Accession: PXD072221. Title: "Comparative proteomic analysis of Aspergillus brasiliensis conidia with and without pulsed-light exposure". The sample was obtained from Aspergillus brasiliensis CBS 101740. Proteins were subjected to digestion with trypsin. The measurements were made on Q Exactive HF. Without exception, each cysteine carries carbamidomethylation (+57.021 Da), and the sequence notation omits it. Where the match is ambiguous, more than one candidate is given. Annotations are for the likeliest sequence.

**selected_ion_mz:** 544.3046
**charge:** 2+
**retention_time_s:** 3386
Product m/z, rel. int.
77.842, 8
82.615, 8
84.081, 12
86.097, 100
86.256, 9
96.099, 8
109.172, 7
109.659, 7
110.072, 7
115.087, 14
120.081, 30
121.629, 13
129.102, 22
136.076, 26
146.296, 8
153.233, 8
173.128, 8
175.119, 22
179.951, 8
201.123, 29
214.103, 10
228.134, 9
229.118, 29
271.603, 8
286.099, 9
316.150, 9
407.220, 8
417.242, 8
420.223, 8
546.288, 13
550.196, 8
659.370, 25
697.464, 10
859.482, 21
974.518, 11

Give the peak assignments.
175.12: y1 +R, 417.24: y3 +EI, 546.29: y4 +E, 659.37: y5 +I, 859.48: y7 +SL, 974.52: y8 +D, 229.12: b2 +ID, 316.15: b3 +S, 201.12: a2, 86.10: L/I immonium

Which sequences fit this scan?
IDSLIEEIR
Estimated confidence: confident, 99%

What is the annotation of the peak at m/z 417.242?
m/z 417.242 is due to y3, that is, the last 3 residues (EIR), charge 1+.

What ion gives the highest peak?
m/z 86.097, ion L/I immonium, the immonium ion of leucine or isoleucine.

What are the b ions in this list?
b2 and b3.

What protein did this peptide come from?
Phosphoglycerate mutase (ASPBRDRAFT_207095, A0A1L9UJ92), residues 152 to 160.